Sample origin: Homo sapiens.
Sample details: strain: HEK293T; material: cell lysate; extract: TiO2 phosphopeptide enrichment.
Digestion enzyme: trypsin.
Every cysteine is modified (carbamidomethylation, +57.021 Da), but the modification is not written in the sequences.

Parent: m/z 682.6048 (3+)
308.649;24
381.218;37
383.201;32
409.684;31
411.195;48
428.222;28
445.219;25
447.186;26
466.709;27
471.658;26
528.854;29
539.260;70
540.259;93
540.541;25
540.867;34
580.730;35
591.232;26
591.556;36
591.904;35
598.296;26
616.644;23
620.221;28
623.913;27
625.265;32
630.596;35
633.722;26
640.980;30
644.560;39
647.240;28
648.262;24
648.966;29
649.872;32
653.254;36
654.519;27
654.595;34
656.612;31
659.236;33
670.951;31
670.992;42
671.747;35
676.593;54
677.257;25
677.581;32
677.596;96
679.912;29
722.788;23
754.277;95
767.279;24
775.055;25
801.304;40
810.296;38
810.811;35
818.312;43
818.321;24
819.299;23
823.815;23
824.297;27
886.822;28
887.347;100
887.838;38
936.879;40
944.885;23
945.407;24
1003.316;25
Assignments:
- 754.277: y12^2+
- 539.260: b5
- 676.593: p-H2O^3+
- 411.195: b4
- 818.312: y13^2+
- 381.218: y3
- 591.556: y14^3+
- 580.730: b10^2+
- 383.201: a4
- 886.822: y14^2+
- 824.297: b14-H2O^2+
- 633.722: y9^2+
Top candidate: SSVHQPGSHY[Phospho]CQGCAYK
Match confidence: 0.90
Monoisotopic mass: 2044.7921 Da
Precursor error: +0.2 ppm
Intensity explained: 23%